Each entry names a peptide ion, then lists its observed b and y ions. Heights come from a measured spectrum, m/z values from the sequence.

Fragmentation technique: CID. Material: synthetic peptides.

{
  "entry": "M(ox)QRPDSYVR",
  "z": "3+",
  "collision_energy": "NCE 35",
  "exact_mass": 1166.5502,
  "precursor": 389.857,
  "peaks": {"137.597": [1, "y2^2+"], "175.119": [1, "y1"], "216.605": [1, "b3^2+"], "219.129": [1, "y3^2+"], "262.645": [1, "y4^2+"], "265.131": [1, "b4^2+"], "274.187": [8, "y2"], "276.101": [2, "b2"], "320.158": [1, "y5^2+"], "322.645": [2, "b5^2+"], "366.161": [1, "b6^2+"], "368.685": [100, "y6^2+"], "432.202": [2, "b3"], "437.251": [4, "y3"], "446.735": [10, "y7^2+"], "447.692": [6, "b7^2+"], "497.227": [1, "b8^2+"], "510.765": [5, "y8^2+"], "524.283": [4, "y4"], "639.310": [1, "y5"], "644.282": [1, "b5"], "731.314": [1, "b6"], "736.362": [1, "y6"], "894.377": [1, "b7"]}
}

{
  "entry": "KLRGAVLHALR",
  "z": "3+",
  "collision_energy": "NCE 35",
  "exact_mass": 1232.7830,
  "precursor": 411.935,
  "peaks": {"175.119": [13, "y1"], "180.124": [1, "y3^2+"], "228.158": [1, "b4^2+"], "242.186": [1, "b2"], "248.653": [86, "y4^2+"], "263.677": [2, "b5^2+"], "288.203": [24, "y2"], "305.195": [23, "y5^2+"], "313.211": [11, "b6^2+"], "354.729": [3, "y6^2+"], "359.240": [100, "y3"], "369.753": [44, "b7^2+"], "390.248": [9, "y7^2+"], "398.287": [8, "b3"], "418.759": [2, "y8^2+"], "438.282": [47, "b8^2+"], "455.309": [1, "b4"], "473.801": [20, "b9^2+"], "496.299": [92, "y4"], "526.346": [5, "b5"], "530.343": [8, "b10^2+"], "553.351": [23, "y10^2+"], "609.383": [17, "y5"], "625.414": [19, "b6"], "708.452": [1, "y6"], "738.498": [24, "b7"], "779.489": [1, "y7"], "836.510": [1, "y8"], "875.557": [1, "b8"]}
}

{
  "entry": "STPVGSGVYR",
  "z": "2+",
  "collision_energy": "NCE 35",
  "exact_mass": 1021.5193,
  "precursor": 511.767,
  "peaks": {"175.119": [1, "y1"], "189.087": [1, "b2"], "286.140": [1, "b3"], "291.156": [1, "y5^2+"], "338.182": [1, "y2"], "369.201": [1, "y7^2+"], "385.208": [2, "b4"], "417.727": [100, "y8^2+"], "437.251": [1, "y3"], "442.230": [1, "b5"], "468.251": [1, "y9^2+"], "494.272": [3, "y4"], "529.262": [1, "b6"], "581.304": [1, "y5"], "586.283": [1, "b7"], "638.326": [6, "y6"], "685.352": [1, "b8"], "737.394": [1, "y7"], "834.447": [6, "y8"], "848.415": [1, "b9"], "935.495": [1, "y9"]}
}

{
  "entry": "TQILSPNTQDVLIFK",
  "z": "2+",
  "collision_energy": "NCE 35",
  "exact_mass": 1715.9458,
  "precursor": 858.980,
  "peaks": {"294.181": [6, "y2"], "343.198": [19, "b3"], "407.265": [5, "y3"], "456.282": [11, "b4"], "482.279": [1, "y8^2+"], "520.349": [6, "y4"], "539.301": [1, "y9^2+"], "543.314": [14, "b5"], "587.827": [5, "y10^2+"], "619.418": [3, "y5"], "631.343": [6, "y11^2+"], "640.366": [1, "b6"], "687.885": [1, "y12^2+"], "734.445": [3, "y6"], "754.409": [1, "b7"], "862.503": [1, "y7"], "963.551": [3, "y8"], "983.516": [1, "b9"], "1077.594": [3, "y9"], "1098.543": [2, "b10"], "1174.647": [100, "y10"], "1197.611": [4, "b11"], "1261.679": [77, "y11"], "1310.695": [5, "b12"], "1374.763": [30, "y12"], "1423.779": [9, "b13"], "1487.847": [9, "y13"], "1570.848": [2, "b14"], "1615.905": [1, "y14"]}
}

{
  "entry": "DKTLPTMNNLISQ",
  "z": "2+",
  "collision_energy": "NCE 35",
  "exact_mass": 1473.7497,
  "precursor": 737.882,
  "peaks": {"234.108": [21, "y2"], "244.129": [3, "b2"], "345.177": [2, "b3"], "347.193": [5, "y3"], "394.205": [1, "b7^2+"], "451.226": [1, "b8^2+"], "458.261": [41, "b4"], "460.277": [3, "y4"], "508.247": [1, "b9^2+"], "555.314": [4, "b5"], "564.790": [2, "b10^2+"], "574.320": [4, "y5"], "621.332": [6, "b11^2+"], "656.361": [11, "b6"], "664.848": [9, "b12^2+"], "680.369": [3, "y12^2+"], "688.362": [14, "y6"], "787.402": [18, "b7"], "819.403": [5, "y7"], "901.445": [6, "b8"], "920.451": [4, "y8"], "1015.488": [5, "b9"], "1017.503": [100, "y9"], "1128.572": [18, "b10"], "1130.587": [5, "y10"], "1231.635": [6, "y11"], "1241.656": [87, "b11"], "1328.688": [21, "b12"], "1359.730": [1, "y12"]}
}

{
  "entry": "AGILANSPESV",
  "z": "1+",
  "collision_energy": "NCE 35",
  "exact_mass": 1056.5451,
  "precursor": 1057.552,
  "peaks": {"334.161": [1, "y3"], "355.234": [5, "b4"], "426.271": [25, "b5"], "431.214": [82, "y4"], "518.246": [47, "y5"], "540.314": [16, "b6"], "627.346": [97, "b7"], "632.289": [55, "y6"], "703.326": [71, "y7"], "724.399": [6, "b8"], "816.410": [100, "y8"], "853.441": [71, "b9"], "929.494": [13, "y9"], "940.473": [96, "b10"], "986.515": [4, "y10"]}
}

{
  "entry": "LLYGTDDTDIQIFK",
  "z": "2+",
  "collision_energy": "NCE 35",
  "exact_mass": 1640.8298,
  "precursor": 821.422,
  "peaks": {"294.181": [5, "y2"], "390.239": [3, "b3"], "407.265": [4, "y3"], "447.260": [1, "b4"], "490.258": [1, "y8^2+"], "535.324": [10, "y4"], "548.308": [3, "b5"], "598.296": [2, "y10^2+"], "626.806": [1, "y11^2+"], "648.408": [5, "y5"], "663.335": [3, "b6"], "708.338": [100, "y12^2+"], "763.435": [4, "y6"], "764.880": [5, "y13^2+"], "778.362": [3, "b7"], "864.483": [6, "y7"], "879.409": [2, "b8"], "979.509": [8, "y8"], "994.436": [4, "b9"], "1094.536": [14, "y9"], "1107.520": [5, "b10"], "1195.584": [7, "y10"], "1235.579": [6, "b11"], "1252.606": [21, "y11"], "1348.663": [7, "b12"], "1415.669": [10, "y12"], "1495.731": [3, "b13"], "1528.753": [1, "y13"]}
}

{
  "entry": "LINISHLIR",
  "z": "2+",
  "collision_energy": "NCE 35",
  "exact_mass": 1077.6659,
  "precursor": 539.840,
  "peaks": {"175.119": [6, "y1"], "227.175": [13, "b2"], "269.677": [1, "y4^2+"], "288.203": [8, "y2"], "313.193": [4, "y5^2+"], "339.700": [1, "b6^2+"], "341.218": [32, "b3"], "369.735": [4, "y6^2+"], "396.242": [1, "b7^2+"], "401.287": [10, "y3"], "426.756": [84, "y7^2+"], "454.302": [6, "b4"], "483.298": [45, "y8^2+"], "541.334": [1, "b5"], "625.378": [100, "y5"], "678.393": [5, "b6"], "738.462": [30, "y6"], "791.477": [9, "b7"], "852.505": [93, "y7"], "904.561": [11, "b8"], "965.589": [2, "y8"]}
}

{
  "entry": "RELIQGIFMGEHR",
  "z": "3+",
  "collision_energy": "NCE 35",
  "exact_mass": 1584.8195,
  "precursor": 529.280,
  "peaks": {"156.593": [1, "y2^2+"], "175.119": [9, "y1"], "200.121": [1, "b3^2+"], "221.114": [1, "y3^2+"], "249.625": [4, "y4^2+"], "256.663": [1, "b4^2+"], "286.151": [3, "b2"], "312.178": [19, "y2"], "315.145": [13, "y5^2+"], "320.692": [8, "b5^2+"], "349.203": [21, "b6^2+"], "388.679": [49, "y6^2+"], "399.235": [9, "b3"], "441.220": [9, "y3"], "445.221": [9, "y7^2+"], "473.732": [14, "y8^2+"], "479.279": [17, "b8^2+"], "498.242": [100, "y4"], "512.319": [47, "b4"], "544.800": [6, "b9^2+"], "573.310": [10, "b10^2+"], "594.303": [2, "y10^2+"], "629.282": [63, "y5"], "637.832": [5, "b11^2+"], "640.378": [18, "b5"], "697.399": [76, "b6"], "706.361": [13, "b12^2+"], "715.366": [5, "y12^2+"], "776.351": [86, "y6"], "810.483": [62, "b7"], "889.435": [3, "y7"], "946.456": [8, "y8"], "957.552": [21, "b8"], "1074.515": [1, "y9"], "1088.592": [2, "b9"], "1145.614": [1, "b10"], "1274.656": [2, "b11"]}
}

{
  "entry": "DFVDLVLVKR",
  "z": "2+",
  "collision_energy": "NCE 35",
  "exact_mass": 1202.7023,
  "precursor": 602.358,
  "peaks": {"175.119": [8, "y1"], "263.103": [48, "b2"], "303.214": [15, "y2"], "307.721": [2, "y5^2+"], "362.171": [13, "b3"], "364.263": [11, "y6^2+"], "402.282": [30, "y3"], "421.777": [21, "y7^2+"], "471.311": [60, "y8^2+"], "477.198": [25, "b4"], "515.303": [74, "b9^2+"], "515.366": [74, "y4"], "544.845": [82, "y9^2+"], "590.282": [25, "b5"], "614.435": [68, "y5"], "689.350": [22, "b6"], "727.519": [56, "y6"], "802.435": [16, "b7"], "842.546": [100, "y7"], "901.503": [9, "b8"], "941.614": [33, "y8"], "1029.598": [1, "b9"], "1088.683": [1, "y9"]}
}

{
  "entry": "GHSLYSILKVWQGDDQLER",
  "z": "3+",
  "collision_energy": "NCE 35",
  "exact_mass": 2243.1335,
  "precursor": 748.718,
  "peaks": {"273.156": [1, "y4^2+"], "282.120": [4, "b3"], "304.162": [1, "y2"], "323.153": [1, "b6^2+"], "330.669": [1, "y5^2+"], "379.695": [1, "b7^2+"], "388.183": [1, "y6^2+"], "395.204": [3, "b4"], "417.246": [1, "y3"], "436.237": [1, "b8^2+"], "480.723": [2, "y8^2+"], "500.285": [1, "b9^2+"], "545.304": [8, "y4"], "549.819": [7, "b10^2+"], "558.267": [8, "b5"], "573.762": [5, "y9^2+"], "623.297": [5, "y10^2+"], "642.859": [10, "b11^2+"], "645.299": [2, "b6"], "660.331": [8, "y5"], "687.344": [10, "y11^2+"], "706.888": [13, "b12^2+"], "743.886": [1, "y12^2+"], "758.383": [3, "b7"], "775.358": [3, "y6"], "800.428": [6, "y13^2+"], "832.380": [25, "y7"], "843.944": [32, "y14^2+"], "850.426": [4, "b15^2+"], "871.467": [10, "b8"], "914.455": [1, "b16^2+"], "925.476": [44, "y15^2+"], "960.438": [9, "y8"], "999.562": [6, "b9"], "1025.534": [100, "y17^2+"], "1035.518": [2, "b18^2+"], "1098.631": [4, "b10"], "1146.517": [16, "y9"], "1245.586": [5, "y10"], "1284.710": [1, "b11"], "1373.681": [1, "y11"], "1412.769": [1, "b12"], "1469.790": [1, "b13"], "1486.765": [1, "y12"]}
}

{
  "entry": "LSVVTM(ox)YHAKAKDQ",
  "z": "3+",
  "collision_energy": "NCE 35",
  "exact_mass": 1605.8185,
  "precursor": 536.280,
  "peaks": {"201.123": [11, "b2"], "231.121": [1, "y4^2+"], "262.103": [1, "y2"], "295.169": [1, "y5^2+"], "300.192": [5, "b3"], "330.687": [1, "y6^2+"], "390.198": [1, "y3"], "399.217": [7, "y7^2+"], "399.260": [7, "b4"], "461.235": [1, "y4"], "474.236": [2, "b8^2+"], "480.749": [6, "y8^2+"], "500.308": [2, "b5"], "509.755": [2, "b9^2+"], "554.266": [12, "y9^2+"], "573.802": [2, "b10^2+"], "589.330": [1, "y5"], "604.790": [58, "y10^2+"], "609.321": [1, "b11^2+"], "647.343": [1, "b6"], "654.324": [84, "y11^2+"], "660.367": [1, "y6"], "673.368": [2, "b12^2+"], "703.858": [100, "y12^2+"], "730.882": [5, "b13^2+"], "747.375": [37, "y13^2+"], "797.426": [1, "y7"], "810.407": [1, "b7"], "947.466": [1, "b8"], "960.490": [1, "y8"], "1018.503": [1, "b9"], "1146.598": [1, "b10"], "1208.573": [1, "y10"], "1217.635": [1, "b11"]}
}

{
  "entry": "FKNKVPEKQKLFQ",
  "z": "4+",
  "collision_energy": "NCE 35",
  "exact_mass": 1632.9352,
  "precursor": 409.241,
  "peaks": {"147.076": [3, "y1"], "173.441": [1, "b4^3+"], "259.658": [1, "b4^2+"], "268.166": [1, "y4^2+"], "276.171": [2, "b2"], "281.829": [1, "b7^3+"], "294.145": [1, "y2"], "307.512": [1, "y7^3+"], "309.192": [33, "b5^2+"], "324.527": [2, "b8^3+"], "332.195": [1, "y5^2+"], "339.862": [7, "y8^3+"], "357.719": [1, "b6^2+"], "367.213": [1, "b9^3+"], "372.885": [6, "y9^3+"], "390.214": [2, "b3"], "396.242": [5, "y6^2+"], "409.912": [1, "b10^3+"], "415.584": [1, "y10^3+"], "422.240": [2, "b7^2+"], "447.606": [3, "b11^3+"], "453.598": [2, "y11^3+"], "460.764": [1, "y7^2+"], "486.287": [5, "b8^2+"], "496.296": [12, "y12^3+"], "496.629": [12, "b12^3+"], "509.290": [100, "y8^2+"], "518.309": [8, "b4"], "535.324": [2, "y4"], "550.317": [1, "b9^2+"], "558.824": [3, "y9^2+"], "614.364": [1, "b10^2+"], "617.377": [2, "b5"], "622.872": [1, "y10^2+"], "663.382": [1, "y5"], "670.906": [1, "b11^2+"], "679.893": [1, "y11^2+"], "714.430": [1, "b6"], "744.440": [1, "b12^2+"], "791.477": [1, "y6"], "843.472": [1, "b7"], "920.520": [1, "y7"], "971.567": [1, "b8"], "1099.626": [1, "b9"]}
}